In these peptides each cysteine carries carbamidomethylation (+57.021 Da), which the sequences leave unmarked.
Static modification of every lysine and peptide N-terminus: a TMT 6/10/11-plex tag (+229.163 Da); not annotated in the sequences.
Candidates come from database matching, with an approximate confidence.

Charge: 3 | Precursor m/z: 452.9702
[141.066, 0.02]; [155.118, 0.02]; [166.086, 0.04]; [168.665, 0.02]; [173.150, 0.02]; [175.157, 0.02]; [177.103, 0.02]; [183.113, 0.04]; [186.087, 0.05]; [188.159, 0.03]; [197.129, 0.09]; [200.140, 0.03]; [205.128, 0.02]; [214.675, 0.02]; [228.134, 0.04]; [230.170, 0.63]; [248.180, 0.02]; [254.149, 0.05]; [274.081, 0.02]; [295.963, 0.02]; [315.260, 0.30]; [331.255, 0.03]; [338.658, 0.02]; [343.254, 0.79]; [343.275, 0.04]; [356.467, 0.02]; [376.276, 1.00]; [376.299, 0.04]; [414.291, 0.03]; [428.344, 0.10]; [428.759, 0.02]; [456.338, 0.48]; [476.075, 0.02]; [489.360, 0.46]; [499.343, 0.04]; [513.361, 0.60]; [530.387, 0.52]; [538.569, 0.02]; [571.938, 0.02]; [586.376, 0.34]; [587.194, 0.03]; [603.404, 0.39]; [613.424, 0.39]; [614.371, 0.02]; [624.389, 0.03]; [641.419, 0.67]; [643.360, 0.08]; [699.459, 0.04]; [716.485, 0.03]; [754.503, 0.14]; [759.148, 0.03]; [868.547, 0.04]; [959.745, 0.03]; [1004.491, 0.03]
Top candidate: LIGQLNLK (prob. 0.99)
Elemental formula: C57[13C]8H115N13[15N]2O15
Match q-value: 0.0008
Order not fixed by the main ion series: none
Assigned peaks: 186.09 int. GQ; 200.14 int. LN-CO; 228.13 int. LN; 230.17 intact tag; 315.26 a1+; 343.25 b1+; 376.28 y1+; 428.34 a2+; 456.34 b2+; 489.36 y2+; 513.36 b3+; 586.38 y3-NH3+; 603.40 y3+; 613.42 a4+; 624.39 b4-NH3+; 641.42 b4+; 699.46 y4-NH3+; 716.49 y4+; 754.50 b5+; 868.55 b6+

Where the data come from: This one is from Homo sapiens. The peptides come from proteins digested with trypsin. Recorded with HCD fragmentation (instrument: Q Exactive).